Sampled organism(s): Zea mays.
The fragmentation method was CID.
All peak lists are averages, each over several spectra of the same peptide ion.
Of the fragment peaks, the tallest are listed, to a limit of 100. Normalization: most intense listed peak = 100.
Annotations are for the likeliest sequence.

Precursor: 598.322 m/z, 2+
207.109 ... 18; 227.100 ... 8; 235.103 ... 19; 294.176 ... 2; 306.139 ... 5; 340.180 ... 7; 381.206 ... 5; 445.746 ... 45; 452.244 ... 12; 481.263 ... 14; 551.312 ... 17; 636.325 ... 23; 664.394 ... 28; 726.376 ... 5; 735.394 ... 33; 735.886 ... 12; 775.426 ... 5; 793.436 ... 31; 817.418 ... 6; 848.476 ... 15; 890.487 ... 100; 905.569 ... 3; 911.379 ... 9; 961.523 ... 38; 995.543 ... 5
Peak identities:
y2: 294.176
y3: 381.206
y4: 452.244
y5: 551.312
y6: 664.394
y7: 793.436
y8: 890.487
y8(2+): 445.746
y9: 961.523
y9(2+): 481.263
b2: 235.103
b3: 306.139
y7-18: 775.426
b7-18: 726.376
a2: 207.109
internal PE: 227.100
internal PEL: 340.180
ID: SFAPELVASFK, probability 99%
Modified residues: none
Explained intensity: 77%
Bond coverage: 8 of 10
Order not shown by the fragments: S1-F2, F10-K11